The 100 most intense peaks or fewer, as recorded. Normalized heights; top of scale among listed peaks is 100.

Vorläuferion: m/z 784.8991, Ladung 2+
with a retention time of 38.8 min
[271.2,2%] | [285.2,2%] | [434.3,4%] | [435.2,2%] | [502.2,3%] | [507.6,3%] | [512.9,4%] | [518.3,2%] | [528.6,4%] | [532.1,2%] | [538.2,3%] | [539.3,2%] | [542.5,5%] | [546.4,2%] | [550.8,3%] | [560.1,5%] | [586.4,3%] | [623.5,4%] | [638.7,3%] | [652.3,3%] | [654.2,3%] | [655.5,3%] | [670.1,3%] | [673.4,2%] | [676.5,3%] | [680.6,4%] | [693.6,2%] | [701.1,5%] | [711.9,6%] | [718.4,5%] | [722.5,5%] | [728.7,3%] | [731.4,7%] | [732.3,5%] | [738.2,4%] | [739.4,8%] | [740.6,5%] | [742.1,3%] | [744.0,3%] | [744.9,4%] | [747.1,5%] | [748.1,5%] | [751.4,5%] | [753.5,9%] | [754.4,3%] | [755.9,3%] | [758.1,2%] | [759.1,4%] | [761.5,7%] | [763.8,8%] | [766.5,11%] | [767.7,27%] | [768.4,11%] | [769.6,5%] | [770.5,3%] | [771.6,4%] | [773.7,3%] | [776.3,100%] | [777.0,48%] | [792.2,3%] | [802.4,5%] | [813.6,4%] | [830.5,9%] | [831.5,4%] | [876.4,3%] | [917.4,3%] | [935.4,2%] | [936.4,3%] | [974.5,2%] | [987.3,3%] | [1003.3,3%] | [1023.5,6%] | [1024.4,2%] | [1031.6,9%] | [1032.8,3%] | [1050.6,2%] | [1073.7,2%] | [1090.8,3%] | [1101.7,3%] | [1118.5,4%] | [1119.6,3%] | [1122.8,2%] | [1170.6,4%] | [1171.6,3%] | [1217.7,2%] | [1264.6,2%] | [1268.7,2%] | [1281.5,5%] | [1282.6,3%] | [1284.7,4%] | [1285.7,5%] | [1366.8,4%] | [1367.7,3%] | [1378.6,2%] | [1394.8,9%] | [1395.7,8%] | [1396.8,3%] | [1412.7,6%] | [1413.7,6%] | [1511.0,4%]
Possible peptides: {"RQNFGQVSNSYIR": "99%"}
PTMs: none
Chemical formula: C67H105N23O21
Theoretical neutral mass: 1567.7855 Da
Share of listed intensity explained: 35%
Backbone bonds with an ion: 10 of 12
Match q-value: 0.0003
Precursor neutral mass: 1567.784 Da
Residues the ladder does not order: G5-Q6, Y11-I12
Ion assignments: y(5) at 652.3, y(6) at 739.4, y(10) at 1170.6, y(11) at 1284.7, y(12) at 1412.7, b(2) at 285.2, b(4) at 546.4, b(6) at 731.4, b(7) at 830.5, b(8) at 917.4, b(9) at 1031.6, b(10) at 1118.5, b(12) at 1394.8, y(2)-NH3 at 271.2, y(3)-NH3 at 434.3, b(11)-NH3 at 1264.6, a(4) at 518.3, precursor-H2O++ at 776.3, b(7) M+1 at 831.5, b(10) M+1 at 1119.6, y(10) M+1 at 1171.6, y(12) M+1 at 1413.7

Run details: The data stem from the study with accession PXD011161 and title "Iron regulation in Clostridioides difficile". The sample was taken from Clostridioides difficile 050-P50-2011. Experimental condition: material: cells (cytoplasmic proteome); genotype: wild type; treatment: low iron; dose: 0.2 µM iron; time: exponential growth phase; medium: Clostridium difficile minimal medium (CDMM). Proteins were digested with trypsin. The spectra come from LTQ Orbitrap Elite, and fragmentation was by CID. The fragment scans are low resolution (about ±0.5 m/z).